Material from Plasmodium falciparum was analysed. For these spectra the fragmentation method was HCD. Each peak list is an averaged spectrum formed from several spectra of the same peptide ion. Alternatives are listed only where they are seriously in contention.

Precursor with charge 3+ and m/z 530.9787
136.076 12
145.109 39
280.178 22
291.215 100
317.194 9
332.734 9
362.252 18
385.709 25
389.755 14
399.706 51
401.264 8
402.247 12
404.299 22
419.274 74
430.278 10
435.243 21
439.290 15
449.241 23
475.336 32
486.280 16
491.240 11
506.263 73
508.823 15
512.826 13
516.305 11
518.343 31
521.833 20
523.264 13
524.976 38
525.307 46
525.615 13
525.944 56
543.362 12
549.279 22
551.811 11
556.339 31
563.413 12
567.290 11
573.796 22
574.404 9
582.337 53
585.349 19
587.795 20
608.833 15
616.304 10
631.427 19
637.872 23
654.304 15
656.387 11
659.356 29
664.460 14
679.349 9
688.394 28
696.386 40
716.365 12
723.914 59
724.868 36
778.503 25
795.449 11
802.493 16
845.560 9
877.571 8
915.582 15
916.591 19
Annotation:
291.215 y1 +K(+144.10)
563.413 y2 +K(+144.10)
664.460 y3 +T
332.734 y3²⁺
778.503 y4 +N
389.755 y4²⁺
877.571 y5 +V
439.290 y5²⁺
512.826 y6²⁺ +F
556.339 y7²⁺ +S
637.872 y8²⁺ +Y
688.394 y9²⁺ +T
317.194 b2 +(+144.10)-AT
567.290 b4 +YS
549.279 b4-H2O
524.976 p-H2O³⁺
525.307 p-NH3³⁺
136.076 imm Y
145.109 cleaved tag
Hits:
#1 (+144.10)-ATYSFVNTK(+144.10)K(+144.10) (99%)
Modified residues: an iTRAQ 4-plex tag on the N-terminus, an iTRAQ 4-plex tag on K9 and an iTRAQ 4-plex tag on K10
Chemical formula: C65[13C]9H119N16[15N]3O19
Theoretical neutral mass: 1589.9143 Da
Explained intensity: 31%
Backbone bonds with an ion: 9 of 9
Organism: Plasmodium falciparum
Stretches of unproven order: none